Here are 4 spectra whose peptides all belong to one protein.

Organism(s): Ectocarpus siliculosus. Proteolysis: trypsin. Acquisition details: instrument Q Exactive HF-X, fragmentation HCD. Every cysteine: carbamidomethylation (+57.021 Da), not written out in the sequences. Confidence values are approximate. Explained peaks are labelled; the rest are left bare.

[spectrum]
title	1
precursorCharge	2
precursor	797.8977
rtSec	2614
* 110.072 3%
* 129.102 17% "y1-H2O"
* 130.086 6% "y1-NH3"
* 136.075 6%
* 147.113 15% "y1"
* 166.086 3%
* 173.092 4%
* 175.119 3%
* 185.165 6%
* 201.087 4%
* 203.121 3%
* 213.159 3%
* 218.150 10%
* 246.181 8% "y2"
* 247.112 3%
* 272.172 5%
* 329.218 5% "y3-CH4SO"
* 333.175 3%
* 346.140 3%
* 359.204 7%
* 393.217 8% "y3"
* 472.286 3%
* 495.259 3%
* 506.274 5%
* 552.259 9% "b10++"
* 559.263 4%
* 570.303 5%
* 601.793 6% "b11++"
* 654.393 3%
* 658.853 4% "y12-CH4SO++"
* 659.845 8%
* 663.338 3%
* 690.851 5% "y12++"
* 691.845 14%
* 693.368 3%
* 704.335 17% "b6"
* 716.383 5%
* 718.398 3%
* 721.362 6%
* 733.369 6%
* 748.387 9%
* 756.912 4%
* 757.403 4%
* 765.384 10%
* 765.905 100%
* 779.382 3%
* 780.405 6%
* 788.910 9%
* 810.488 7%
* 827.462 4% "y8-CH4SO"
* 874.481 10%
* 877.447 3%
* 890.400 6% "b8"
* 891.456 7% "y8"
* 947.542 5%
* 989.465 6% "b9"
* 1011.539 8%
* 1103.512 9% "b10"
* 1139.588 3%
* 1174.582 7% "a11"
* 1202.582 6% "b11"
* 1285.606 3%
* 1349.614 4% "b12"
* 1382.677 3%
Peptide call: VDRFADGEVNVM(+15.99)VK (very strong)

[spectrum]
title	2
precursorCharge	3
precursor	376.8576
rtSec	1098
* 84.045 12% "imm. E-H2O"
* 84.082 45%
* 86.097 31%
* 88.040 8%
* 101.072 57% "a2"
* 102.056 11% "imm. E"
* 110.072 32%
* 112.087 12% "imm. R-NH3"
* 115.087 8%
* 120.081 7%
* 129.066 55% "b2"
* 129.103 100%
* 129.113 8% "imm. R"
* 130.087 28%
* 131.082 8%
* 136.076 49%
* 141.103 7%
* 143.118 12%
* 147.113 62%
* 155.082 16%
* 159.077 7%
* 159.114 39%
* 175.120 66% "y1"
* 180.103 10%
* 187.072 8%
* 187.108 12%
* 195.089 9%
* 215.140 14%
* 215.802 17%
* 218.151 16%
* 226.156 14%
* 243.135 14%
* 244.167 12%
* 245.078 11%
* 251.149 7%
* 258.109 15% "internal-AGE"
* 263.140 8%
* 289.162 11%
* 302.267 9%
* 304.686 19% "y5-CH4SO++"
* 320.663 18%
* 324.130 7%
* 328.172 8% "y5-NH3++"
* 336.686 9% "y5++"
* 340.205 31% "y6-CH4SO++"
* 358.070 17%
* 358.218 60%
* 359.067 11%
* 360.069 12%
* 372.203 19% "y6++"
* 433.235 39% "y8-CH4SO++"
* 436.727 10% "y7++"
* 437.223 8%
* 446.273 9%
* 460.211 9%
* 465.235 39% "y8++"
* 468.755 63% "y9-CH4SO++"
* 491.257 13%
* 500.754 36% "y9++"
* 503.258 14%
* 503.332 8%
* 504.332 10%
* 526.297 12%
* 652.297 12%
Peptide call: GAAGEAPPM(+15.99)RR (very strong)

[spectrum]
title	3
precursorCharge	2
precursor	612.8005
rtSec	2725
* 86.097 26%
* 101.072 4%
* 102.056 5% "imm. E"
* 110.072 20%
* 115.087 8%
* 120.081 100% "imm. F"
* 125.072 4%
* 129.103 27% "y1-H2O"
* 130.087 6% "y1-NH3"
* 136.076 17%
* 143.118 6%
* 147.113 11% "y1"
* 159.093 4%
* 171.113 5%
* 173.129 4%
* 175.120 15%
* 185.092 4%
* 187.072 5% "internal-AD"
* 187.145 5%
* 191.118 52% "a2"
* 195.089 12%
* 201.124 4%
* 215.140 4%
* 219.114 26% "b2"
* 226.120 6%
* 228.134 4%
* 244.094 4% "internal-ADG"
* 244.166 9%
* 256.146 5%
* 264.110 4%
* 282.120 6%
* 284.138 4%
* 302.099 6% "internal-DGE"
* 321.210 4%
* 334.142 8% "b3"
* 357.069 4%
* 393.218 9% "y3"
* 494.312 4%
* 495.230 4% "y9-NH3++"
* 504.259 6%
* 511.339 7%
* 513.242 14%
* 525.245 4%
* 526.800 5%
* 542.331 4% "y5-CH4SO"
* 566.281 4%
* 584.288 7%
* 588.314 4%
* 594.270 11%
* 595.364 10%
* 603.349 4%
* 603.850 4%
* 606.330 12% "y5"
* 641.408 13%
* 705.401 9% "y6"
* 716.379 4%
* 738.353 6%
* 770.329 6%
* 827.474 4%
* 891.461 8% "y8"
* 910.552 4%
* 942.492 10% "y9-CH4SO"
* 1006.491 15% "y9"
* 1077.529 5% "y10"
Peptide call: FADGEVNVM(+15.99)VK (very strong)

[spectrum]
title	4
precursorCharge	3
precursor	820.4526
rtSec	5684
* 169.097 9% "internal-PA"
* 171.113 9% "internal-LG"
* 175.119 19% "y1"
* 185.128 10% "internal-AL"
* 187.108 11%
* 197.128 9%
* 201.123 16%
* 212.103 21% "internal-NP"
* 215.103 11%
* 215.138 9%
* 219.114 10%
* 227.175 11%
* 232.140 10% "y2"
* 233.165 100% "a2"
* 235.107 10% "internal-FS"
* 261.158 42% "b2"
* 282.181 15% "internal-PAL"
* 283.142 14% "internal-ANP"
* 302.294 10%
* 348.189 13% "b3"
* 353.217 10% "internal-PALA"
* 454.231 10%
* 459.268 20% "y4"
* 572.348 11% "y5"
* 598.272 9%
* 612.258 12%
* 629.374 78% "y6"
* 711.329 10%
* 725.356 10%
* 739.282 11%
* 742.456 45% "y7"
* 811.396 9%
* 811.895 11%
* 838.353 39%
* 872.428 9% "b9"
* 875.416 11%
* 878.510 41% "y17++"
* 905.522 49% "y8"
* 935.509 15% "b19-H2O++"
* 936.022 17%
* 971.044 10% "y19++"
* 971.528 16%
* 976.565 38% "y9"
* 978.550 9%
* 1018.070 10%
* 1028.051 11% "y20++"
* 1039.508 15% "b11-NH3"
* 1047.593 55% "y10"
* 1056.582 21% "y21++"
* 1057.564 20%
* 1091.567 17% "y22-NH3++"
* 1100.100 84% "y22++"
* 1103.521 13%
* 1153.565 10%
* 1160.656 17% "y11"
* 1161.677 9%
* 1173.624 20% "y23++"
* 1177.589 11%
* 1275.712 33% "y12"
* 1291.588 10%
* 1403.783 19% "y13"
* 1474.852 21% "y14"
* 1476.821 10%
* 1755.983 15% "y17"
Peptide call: IFSGNANPALAKDIAAYLGINLGR (very strong)

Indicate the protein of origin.
ribose-phosphate diphosphokinase (Esi_0252_0005, D7FTL1).

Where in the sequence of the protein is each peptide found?
GAAGEAPPMRR (103-113), IFSGNANPALAKDIAAYLGINLGR (147-170), VDRFADGEVNVMVK (173-186), FADGEVNVMVK (176-186).

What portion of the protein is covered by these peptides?
Covered residues: 49/461 (11%).